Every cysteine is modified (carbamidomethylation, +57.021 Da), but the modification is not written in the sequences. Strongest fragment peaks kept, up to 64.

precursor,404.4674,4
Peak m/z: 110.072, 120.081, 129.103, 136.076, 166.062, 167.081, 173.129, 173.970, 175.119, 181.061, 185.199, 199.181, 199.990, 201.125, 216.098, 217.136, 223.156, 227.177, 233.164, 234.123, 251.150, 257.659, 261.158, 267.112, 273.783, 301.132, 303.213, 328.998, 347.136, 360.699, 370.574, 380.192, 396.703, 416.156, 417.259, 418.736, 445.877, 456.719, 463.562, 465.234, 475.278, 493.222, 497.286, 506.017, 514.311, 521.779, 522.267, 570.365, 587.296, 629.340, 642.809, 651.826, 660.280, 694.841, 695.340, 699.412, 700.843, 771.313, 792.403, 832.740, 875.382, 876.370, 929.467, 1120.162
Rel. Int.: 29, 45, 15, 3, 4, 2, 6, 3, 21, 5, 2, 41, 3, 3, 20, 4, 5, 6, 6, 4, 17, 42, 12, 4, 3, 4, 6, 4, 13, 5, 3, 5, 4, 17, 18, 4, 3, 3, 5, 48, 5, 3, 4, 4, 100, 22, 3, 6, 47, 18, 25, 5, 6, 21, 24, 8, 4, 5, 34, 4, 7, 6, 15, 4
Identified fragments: y1 = 175.119, y2 = 303.213, y3 = 417.259, y4 = 514.311, y4++ = 257.659, y5 = 629.340, y6 = 792.403, y6++ = 396.703, y7 = 929.467, y7++ = 465.234, y8++ = 521.779, y9++ = 587.296, y11++ = 694.841, y11+++ = 463.562, b2 = 227.177, y4-NH3 = 497.286, y7-NH3++ = 456.719, y10-NH3++ = 642.809, a2 = 199.181, LS-CO internal = 173.129, LS internal = 201.125, SQ internal = 216.098, LH-CO internal = 223.156, LH internal = 251.150, HY internal = 301.132, SQM internal = 347.136, HYD internal = 416.156, imm. H = 110.072, imm. Y = 136.076, y11++ isotope = 695.340
Proposed sequence: LLSQMLHYDPNKR, near certain
Mods: none; Backbone bonds with an ion: 10 of 12; Protein: Cyclin-dependent kinase 2 (CDK2, P24941); Residues: 262-274; Taxon: Homo sapiens; Observed mass: 1613.840 Da; Order not fixed by the main ion series: S3-Q4

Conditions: The sample originates from Homo sapiens. For these spectra the fragmentation method was HCD.